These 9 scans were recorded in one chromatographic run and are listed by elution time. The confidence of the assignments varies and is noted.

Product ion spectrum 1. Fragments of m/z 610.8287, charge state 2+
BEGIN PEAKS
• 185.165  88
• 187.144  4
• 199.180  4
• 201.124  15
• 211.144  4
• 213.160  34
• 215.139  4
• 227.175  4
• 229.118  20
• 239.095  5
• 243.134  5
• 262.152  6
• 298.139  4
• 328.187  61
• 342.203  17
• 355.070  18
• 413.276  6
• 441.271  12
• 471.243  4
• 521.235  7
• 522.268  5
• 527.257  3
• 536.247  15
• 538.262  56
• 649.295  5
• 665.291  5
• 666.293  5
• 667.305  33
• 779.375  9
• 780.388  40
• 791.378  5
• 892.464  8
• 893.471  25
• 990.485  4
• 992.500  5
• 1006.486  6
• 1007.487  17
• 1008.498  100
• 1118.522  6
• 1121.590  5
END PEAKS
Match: VIDLLEP(ox)YSR
Estimated confidence: favoured
Ions assigned: y2 +SR 262.152; y4 +P(ox)Y 538.262; y5 +E 667.305; y6 +L 780.388; y7 +L 893.471; y8 +D 1008.498; y9 +I 1121.590; b2 +VI 213.160; b3 +D 328.187; b4 +L 441.271; y4-NH3 521.235; y5-H2O 649.295; y8-H2O 990.485; a2 185.165; a4 413.276; int LL-CO 199.180; int ID-CO 201.124; int LE-CO 215.139; int LL 227.175; int ID 229.118; int LE 243.134; int IDL 342.203; int DLLE 471.243

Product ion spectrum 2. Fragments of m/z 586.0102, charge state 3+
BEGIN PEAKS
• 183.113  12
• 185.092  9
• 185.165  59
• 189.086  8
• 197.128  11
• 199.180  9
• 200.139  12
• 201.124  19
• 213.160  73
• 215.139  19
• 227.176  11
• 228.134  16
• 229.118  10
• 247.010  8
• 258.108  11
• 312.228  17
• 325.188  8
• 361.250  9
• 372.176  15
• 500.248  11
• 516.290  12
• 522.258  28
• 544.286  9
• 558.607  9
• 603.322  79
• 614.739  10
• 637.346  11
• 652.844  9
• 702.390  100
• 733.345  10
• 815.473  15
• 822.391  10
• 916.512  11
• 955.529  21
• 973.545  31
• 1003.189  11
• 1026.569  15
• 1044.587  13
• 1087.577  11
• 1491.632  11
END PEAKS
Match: IVVLGAGTAGTIVSNNLR at M+1
Estimated confidence: secure
Bonds covered: 9 of 17
Taxon: Chlorobaculum tepidum
Ions assigned: y4 516.290; y5 +S 603.322; y6 +V 702.390; y7 +I 815.473; y9 +GT 973.545; y10 +A 1044.587; y13++ +AGT 637.346; b2 +IV 213.160; b3 +V 312.228; y9-H2O 955.529; y10-H2O 1026.569; a2 185.165; int TI-H2O 197.128; int NL-CO 200.139; int TI 215.139; int NL 228.134

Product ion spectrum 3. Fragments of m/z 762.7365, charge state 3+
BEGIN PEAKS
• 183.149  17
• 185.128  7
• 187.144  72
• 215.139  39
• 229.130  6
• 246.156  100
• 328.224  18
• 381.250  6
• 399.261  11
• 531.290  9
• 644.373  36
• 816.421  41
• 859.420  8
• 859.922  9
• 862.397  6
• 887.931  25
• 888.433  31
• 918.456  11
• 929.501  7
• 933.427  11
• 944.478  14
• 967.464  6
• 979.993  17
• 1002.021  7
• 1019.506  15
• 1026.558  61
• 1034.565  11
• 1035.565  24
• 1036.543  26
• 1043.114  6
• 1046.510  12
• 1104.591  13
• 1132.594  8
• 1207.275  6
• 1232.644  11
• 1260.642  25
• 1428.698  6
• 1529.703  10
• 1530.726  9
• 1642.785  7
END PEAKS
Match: TILALGPDDTIQPIGDLAVDAR with a sodium ion in place of a proton (+21.982 Da); the site is not settled
Estimated confidence: probable
Taxon: Chlorobaculum tepidum
Ions assigned: y2 +AR 246.156; y5 +AVD 531.290; y6 +L 644.373; y8 +GD 816.421; y9 +I 929.501; y10 +P 1026.558; y16++ 859.420; y17++ +G 887.931; y18++ +L 944.478; y19++ +A 979.993; y20++ +L 1036.543; b2 +TI 215.139; b3 +L 328.224; b4 +A 399.261; b9 918.456; b10 +T 1019.506; b11 +I 1132.594; b12 +Q 1260.642; y2-NH3 229.130; b4-H2O 381.250; a2 187.144; a11 1104.591; a12 1232.644; int LA 185.128; y16++ isotope 859.922; y17++ isotope 888.433

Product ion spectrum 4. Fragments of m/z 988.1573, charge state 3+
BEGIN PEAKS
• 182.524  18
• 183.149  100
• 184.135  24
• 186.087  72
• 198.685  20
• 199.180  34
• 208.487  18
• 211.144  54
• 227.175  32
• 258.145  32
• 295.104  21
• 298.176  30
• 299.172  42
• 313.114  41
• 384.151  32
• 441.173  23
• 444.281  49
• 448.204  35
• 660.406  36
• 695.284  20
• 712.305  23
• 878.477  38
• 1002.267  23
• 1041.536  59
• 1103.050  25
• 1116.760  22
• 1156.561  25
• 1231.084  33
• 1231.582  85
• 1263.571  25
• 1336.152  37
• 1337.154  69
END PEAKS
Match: ILPISIEEEM(ox)RDSYLDYSMSVIVSR at M+1
Estimated confidence: uncertain
Ions assigned: y6 660.406; y8 +SM 878.477; y9 +Y 1041.536; y10 +D 1156.561; b2 +IL 227.175; a2 199.180

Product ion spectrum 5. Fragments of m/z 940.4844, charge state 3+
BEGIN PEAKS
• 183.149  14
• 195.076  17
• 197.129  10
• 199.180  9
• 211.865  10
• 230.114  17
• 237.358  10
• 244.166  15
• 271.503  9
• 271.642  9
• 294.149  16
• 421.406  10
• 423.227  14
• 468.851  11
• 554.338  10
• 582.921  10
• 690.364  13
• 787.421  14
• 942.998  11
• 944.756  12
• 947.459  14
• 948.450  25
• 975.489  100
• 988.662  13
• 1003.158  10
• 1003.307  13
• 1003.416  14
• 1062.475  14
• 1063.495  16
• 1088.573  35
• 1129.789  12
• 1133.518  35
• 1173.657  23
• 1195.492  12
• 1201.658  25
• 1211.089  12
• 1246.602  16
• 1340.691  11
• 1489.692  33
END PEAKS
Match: RAGELYGLDILKENLADEEWNITR at M+1
Estimated confidence: probable
Bonds covered: 8 of 23
Taxon: Chlorobaculum tepidum
Ions assigned: y7 947.459; y8 +D 1062.475; y9 +A 1133.518; y10 +L 1246.602; y12 +EN 1489.692; b9 975.489; b10 +I 1088.573; b11 +L 1201.658; a11 1173.657

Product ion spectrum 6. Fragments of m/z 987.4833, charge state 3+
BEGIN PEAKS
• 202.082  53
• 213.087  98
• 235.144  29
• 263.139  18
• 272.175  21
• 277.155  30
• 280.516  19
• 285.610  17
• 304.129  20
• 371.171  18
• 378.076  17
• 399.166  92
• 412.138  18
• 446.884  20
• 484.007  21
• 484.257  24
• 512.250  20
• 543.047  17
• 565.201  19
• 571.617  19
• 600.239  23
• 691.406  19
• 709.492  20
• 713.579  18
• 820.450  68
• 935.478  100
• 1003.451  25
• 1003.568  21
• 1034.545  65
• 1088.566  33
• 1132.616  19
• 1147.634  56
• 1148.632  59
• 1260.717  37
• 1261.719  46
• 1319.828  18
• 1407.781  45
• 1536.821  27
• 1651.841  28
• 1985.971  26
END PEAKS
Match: SNPDWIYVFDADEFLLVDESTSLRK at M+1
Estimated confidence: probable
Bonds covered: 11 of 24
Taxon: Chlorobaculum tepidum
Ions assigned: y6 691.406; y7 +E 820.450; y8 +D 935.478; y9 +V 1034.545; y10 +L 1147.634; y11 +L 1260.717; y12 +F 1407.781; y13 +E 1536.821; y14 +D 1651.841; b2 +SN 202.082; b5 +PDW 600.239; int PDW 399.166; int PDWI 512.250; y10 isotope 1148.632; y11 isotope 1261.719

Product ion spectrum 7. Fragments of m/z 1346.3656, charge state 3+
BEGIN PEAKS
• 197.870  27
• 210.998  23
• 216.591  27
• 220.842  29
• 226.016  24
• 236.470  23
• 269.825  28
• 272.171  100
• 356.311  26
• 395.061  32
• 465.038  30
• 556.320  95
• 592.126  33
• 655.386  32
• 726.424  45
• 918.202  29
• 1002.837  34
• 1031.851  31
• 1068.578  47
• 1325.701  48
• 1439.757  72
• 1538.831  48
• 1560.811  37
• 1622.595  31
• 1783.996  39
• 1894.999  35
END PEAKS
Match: IAFTTDTYVVSPIFFPGGNIGDLAVNGTVNDLAVGGAVPR at M+2
Estimated confidence: uncertain
Not ruled out: IAFTTDTYVVSPIFFPGGN(deam)IGDLAVNGTVNDLAVGGAVPR at M+1 (outside chance)
Either deamidation, or the instrument picked a heavier isotope.
Ions assigned, assuming the first: y2 +PR 272.171; y6 556.320; y7 +V 655.386; y8 +A 726.424; y11 +NDL 1068.578; y15 1439.757; y16 +V 1538.831; y20 1894.999

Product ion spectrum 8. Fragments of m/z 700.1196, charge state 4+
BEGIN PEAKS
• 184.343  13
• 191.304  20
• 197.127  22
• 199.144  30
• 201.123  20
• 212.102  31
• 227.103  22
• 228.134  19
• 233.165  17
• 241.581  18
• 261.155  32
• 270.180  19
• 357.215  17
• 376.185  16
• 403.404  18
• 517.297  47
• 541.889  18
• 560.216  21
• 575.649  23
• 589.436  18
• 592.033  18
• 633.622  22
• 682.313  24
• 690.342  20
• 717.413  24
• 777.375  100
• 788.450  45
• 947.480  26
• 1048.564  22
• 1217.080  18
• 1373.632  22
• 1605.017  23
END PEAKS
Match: VVASALDSMTVVAHQILNGISNSIDNK at M+1
Estimated confidence: probable
Bonds covered: 8 of 26
Taxon: Chlorobaculum tepidum
Ions assigned: y2 +NK 261.155; y3 +D 376.185; y6 +NSI 690.342; y7 +S 777.375; y9 +GI 947.480; b2 +VV 199.144; b3 +A 270.180; b4 +S 357.215

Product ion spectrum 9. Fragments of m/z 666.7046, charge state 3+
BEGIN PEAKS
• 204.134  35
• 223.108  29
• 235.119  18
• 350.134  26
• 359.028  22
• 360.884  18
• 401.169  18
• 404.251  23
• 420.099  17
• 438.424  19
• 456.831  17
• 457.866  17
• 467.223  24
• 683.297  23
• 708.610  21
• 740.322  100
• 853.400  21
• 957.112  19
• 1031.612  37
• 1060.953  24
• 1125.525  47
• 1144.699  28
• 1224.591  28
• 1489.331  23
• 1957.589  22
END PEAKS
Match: KSIIFLLTDLLGSEYER at M+1
Estimated confidence: probable
Bonds covered: 5 of 16
Taxon: Chlorobaculum tepidum
Ions assigned: y3 +YER 467.223; y5 +SE 683.297; y6 +G 740.322; y7 +L 853.400; b9 1031.612; b10 +L 1144.699

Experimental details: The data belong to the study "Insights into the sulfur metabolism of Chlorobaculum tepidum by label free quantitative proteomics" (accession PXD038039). The sample was taken from Chlorobaculum tepidum TLS. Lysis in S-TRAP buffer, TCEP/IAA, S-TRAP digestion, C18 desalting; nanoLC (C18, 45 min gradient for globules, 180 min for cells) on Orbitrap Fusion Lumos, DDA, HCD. Cleavage enzyme: trypsin. Dissociation method: HCD.